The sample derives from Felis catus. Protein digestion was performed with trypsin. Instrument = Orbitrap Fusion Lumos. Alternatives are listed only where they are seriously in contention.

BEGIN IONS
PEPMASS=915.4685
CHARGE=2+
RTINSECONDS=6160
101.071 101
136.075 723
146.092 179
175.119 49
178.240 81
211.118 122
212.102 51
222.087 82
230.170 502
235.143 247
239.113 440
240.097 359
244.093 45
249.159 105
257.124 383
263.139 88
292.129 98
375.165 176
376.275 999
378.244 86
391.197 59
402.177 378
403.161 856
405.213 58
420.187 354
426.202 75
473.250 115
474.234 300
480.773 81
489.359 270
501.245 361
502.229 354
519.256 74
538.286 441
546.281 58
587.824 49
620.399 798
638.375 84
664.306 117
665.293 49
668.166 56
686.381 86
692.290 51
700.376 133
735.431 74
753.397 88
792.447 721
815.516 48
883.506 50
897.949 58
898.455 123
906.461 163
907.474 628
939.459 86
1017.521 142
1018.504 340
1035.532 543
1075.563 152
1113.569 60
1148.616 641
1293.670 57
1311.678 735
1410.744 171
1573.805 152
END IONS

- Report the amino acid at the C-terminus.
  Lysine, i.e. K.

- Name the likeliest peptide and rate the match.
  1. QQYVYLQDGDMIK[TMT6plex]: 99%

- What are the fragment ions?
  376.28 → y1
489.36 → y2
620.40 → y3
735.43 → y4
792.45 → y5
907.47 → y6
1035.53 → y7
1148.62 → y8
1311.68 → y9
1410.74 → y10
1573.81 → y11
257.12 → b2
420.19 → b3
519.26 → b4
1017.52 → y7-18
1018.50 → y7-17
1293.67 → y9-18
239.11 → b2-18
240.10 → b2-17
402.18 → b3-18
403.16 → b3-17
501.25 → b4-18
502.23 → b4-17
664.31 → b5-18
665.29 → b5-17
101.07 → a1
906.46 → parent-18^2
235.14 → int YV-28
244.09 → int QD
263.14 → int YV
292.13 → int QY
391.20 → int QYV
405.21 → int YLQ
426.20 → int YVY
136.08 → Y immonium
230.17 → intact tag

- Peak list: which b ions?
  b2, b3 and b4.

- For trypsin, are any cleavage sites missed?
  It has none.